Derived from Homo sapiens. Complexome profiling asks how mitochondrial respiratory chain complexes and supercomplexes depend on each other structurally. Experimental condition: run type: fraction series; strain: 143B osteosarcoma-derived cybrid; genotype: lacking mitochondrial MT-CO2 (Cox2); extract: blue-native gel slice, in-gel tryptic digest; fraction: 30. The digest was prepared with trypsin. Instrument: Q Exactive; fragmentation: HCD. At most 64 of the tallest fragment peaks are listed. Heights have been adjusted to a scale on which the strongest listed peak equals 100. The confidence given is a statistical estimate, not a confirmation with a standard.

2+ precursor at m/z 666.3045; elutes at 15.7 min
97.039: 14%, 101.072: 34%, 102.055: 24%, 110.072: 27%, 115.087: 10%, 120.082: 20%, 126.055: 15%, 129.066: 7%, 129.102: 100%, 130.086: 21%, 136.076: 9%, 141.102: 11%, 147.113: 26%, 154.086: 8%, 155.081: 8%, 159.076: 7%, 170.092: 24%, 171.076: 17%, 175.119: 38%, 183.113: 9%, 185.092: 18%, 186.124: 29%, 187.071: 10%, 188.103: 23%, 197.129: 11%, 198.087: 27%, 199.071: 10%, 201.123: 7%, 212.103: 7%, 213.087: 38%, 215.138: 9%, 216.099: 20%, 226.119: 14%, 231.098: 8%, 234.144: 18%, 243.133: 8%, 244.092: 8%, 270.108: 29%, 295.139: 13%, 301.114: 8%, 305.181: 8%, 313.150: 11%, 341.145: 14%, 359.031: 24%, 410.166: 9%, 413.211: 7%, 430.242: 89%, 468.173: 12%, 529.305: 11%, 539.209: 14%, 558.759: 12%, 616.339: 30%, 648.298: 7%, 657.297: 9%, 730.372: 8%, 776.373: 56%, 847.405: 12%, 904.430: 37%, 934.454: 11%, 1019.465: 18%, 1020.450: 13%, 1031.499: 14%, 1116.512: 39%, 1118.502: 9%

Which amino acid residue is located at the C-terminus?
R (arginine).

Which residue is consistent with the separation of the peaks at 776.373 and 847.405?
Delta = 71.032; match: alanine (A) (residue mass 71.037).

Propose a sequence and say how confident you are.
1. QSPDGAC[+57.0215]SVPSAR | 99%

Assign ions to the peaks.
101.072 → a1
129.066 → int. GA
159.076 → int. SA
175.119 → y1
185.092 → int. SP
188.103 → a2
197.129 → int. VP
198.087 → b2-H2O
199.071 → b2-NH3
213.087 → int. PD
216.099 → b2
244.092 → int. DGA
270.108 → int. PDG
295.139 → b3-H2O
313.150 → b3
341.145 → int. PDGA
410.166 → b4-H2O
413.211 → y4-NH3
430.242 → y4
468.173 → b5-NH3
529.305 → y5
539.209 → b6-NH3
558.759 → y11^2+
616.339 → y6
657.297 → prec-H2O^2+
776.373 → y7
847.405 → y8
904.430 → y9
1019.465 → y10
1116.512 → y11

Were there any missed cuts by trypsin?
No site was missed.